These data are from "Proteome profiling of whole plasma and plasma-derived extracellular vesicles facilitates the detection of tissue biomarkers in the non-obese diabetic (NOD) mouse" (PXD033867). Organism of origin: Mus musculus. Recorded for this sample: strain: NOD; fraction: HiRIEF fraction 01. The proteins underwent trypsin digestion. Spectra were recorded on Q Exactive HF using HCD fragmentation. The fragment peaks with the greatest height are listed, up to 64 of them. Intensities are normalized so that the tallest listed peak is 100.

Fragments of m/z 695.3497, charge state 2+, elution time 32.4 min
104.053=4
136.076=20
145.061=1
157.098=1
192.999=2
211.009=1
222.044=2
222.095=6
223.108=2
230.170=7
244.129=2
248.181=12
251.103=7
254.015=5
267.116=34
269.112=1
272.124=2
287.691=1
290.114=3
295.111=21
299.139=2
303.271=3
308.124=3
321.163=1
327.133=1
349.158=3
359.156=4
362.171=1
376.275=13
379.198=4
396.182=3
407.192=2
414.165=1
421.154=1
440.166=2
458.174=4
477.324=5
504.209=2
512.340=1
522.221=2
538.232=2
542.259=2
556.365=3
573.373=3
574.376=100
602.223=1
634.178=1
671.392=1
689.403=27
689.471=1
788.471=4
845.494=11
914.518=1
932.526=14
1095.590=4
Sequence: MYYSGVDPTK[+229.1629]
ID confidence: confident
Other possibilities: none
Mods: a TMT 6/10/11-plex tag on K10 | Precursor mass error: -0.0 ppm | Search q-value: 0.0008 | Taxon: Mus musculus | Measured neutral mass: 1388.685 Da | Order not shown by the fragments: M1-Y2
Fragment ions:
104.053=4 "M immonium"
136.076=20 "Y immonium"
145.061=1 "int(SG)"
157.098=1 "int(GV)"
192.999=2 "unassigned"
211.009=1 "unassigned"
222.044=2 "unassigned"
222.095=6 "unassigned"
223.108=2 "int(YS-CO)"
230.170=7 "intact tag"
244.129=2 "int(SGV)"
248.181=12 "unassigned"
251.103=7 "int(YS)"
254.015=5 "unassigned"
267.116=34 "a2"
269.112=1 "unassigned"
272.124=2 "int(GVD)"
287.691=1 "unassigned"
290.114=3 "int(YSG-H2O)"
295.111=21 "b2"
299.139=2 "int(YY-CO)"
303.271=3 "unassigned"
308.124=3 "int(YSG)"
321.163=1 "unassigned"
327.133=1 "int(YY)"
349.158=3 "unassigned"
359.156=4 "int(SGVD)"
362.171=1 "unassigned"
376.275=13 "y1"
379.198=4 "unassigned"
396.182=3 "unassigned"
407.192=2 "int(YSGV)"
414.165=1 "int(YYS)"
421.154=1 "unassigned"
440.166=2 "b3-H2O"
458.174=4 "b3"
477.324=5 "y2"
504.209=2 "unassigned"
512.340=1 "unassigned"
522.221=2 "unassigned"
538.232=2 "unassigned"
542.259=2 "unassigned"
556.365=3 "y3-H2O"
573.373=3 "unassigned"
574.376=100 "y3"
602.223=1 "b5"
634.178=1 "unassigned"
671.392=1 "y4-H2O"
689.403=27 "y4"
689.471=1 "unassigned"
788.471=4 "y5"
845.494=11 "y6"
914.518=1 "y7-H2O"
932.526=14 "y7"
1095.590=4 "y8"